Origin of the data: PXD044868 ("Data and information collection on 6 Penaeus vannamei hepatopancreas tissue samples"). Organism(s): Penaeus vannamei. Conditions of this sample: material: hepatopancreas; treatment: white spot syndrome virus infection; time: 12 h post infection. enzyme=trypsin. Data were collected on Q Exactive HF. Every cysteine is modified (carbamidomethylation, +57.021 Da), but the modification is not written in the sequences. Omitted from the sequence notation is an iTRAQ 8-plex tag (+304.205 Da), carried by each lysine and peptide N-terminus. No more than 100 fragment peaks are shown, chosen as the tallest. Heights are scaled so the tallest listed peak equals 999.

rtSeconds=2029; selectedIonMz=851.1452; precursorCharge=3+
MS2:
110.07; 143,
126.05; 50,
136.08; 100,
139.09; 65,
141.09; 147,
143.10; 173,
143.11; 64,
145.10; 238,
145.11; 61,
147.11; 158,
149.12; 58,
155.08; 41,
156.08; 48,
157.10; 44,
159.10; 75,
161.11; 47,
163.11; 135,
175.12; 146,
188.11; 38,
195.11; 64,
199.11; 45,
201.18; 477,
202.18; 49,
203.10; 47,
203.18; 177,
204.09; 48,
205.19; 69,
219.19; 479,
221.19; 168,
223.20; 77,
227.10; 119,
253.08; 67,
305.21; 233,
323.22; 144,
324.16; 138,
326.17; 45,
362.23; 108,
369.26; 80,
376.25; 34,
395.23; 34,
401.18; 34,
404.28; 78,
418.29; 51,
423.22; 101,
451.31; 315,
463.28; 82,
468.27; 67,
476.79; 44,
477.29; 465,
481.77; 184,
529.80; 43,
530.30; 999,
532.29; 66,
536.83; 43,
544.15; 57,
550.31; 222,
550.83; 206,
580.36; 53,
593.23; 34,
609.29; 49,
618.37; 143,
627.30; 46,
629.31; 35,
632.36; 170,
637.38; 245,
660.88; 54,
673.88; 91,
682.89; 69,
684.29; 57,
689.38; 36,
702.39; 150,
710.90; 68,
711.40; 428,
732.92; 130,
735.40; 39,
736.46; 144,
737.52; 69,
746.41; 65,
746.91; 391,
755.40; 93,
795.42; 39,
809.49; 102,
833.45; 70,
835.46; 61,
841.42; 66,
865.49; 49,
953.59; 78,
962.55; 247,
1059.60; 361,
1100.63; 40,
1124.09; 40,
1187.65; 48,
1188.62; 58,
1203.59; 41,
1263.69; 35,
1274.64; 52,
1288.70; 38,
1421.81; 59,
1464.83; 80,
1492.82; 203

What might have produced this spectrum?
KTDFYTGAPPEVGEK
Certainty: near certain

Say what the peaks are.
136.08,immonium Y
157.10,internal VG
195.11,internal PP
199.11,internal PE-CO
227.10,internal PE
324.16,internal PPE
326.17,internal PEV
369.26,b1 2+
423.22,internal PPEV
451.31,y1
477.29,b3 2+
481.77,y6 2+
530.30,y7 2+
550.83,b4 2+
580.36,y2
609.29,internal PPEVGE
632.36,b5 2+
637.38,y3
673.88,b6-H2O 2+
682.89,b6 2+
702.39,b7-H2O 2+
711.40,b7 2+
736.46,y4
746.91,b8 2+
835.46,b10-NH3 2+
865.49,y5
953.59,b3
962.55,y6
1059.60,y7
1187.65,y9
1288.70,y10
1464.83,a8
1492.82,b8